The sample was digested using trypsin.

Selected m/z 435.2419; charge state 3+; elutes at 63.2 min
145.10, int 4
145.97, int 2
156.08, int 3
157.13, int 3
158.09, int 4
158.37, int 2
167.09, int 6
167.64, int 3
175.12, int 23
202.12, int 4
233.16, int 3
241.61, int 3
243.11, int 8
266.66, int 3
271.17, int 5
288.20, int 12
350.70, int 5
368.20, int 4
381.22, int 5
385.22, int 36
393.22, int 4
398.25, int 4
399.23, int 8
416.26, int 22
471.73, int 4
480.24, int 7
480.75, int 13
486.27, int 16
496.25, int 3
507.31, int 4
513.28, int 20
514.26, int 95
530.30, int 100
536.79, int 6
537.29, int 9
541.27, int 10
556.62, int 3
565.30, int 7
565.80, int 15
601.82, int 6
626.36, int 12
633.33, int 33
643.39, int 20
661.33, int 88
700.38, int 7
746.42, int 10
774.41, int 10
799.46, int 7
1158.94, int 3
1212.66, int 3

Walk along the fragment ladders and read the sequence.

Taking the precursor at m/z 435.2419 with its charge of 3+, we get a neutral mass of 1302.704 Da.

y series, C-terminal residue first, counted from water plus a proton (19.018):
y1 175.12: +156.10 = R
y2 288.20: +113.08 = L/I
y3 416.26: +128.06 = Q
y4 530.30: +114.04 = N
y5 643.39: +113.09 = L/I
The whole peptide (MH+) lies 660.32 above the last y ion, matching residues left unassigned

Series: b; read from: N-terminus; start: a proton (1.007):
b? 385.22: +384.21 = residues left unassigned
b? 514.26: +129.04 = E
b? 661.33: +147.07 = F
b? 774.41: +113.08 = L/I

So far the sequence reads <384.21>EFLNQLR, with masses in place of the unread parts. Leu and Ile weigh the same, so both are written L.

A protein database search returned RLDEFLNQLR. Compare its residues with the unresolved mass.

- RLD: calculated 384.212, observed 384.21
Whole peptide: calculated 1302.704 Da, measured 1302.704.

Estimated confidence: 99%
Annotation: 175.12 y1+, 288.20 y2+, 416.26 y3+, 530.30 y4+, 643.39 y5+, 385.22 b3+, 514.26 b4+, 661.33 b5+, 774.41 b6+, 565.30 b9++, 158.09 y1-NH3+, 271.17 y2-NH3+, 398.25 y3-H2O+, 399.23 y3-NH3+, 513.28 y4-NH3+, 626.36 y5-NH3+, 565.80 y9-NH3++, 496.25 b4-H2O+, 486.27 a4+, 633.33 a5+, 746.42 a6+, 243.11 int NQ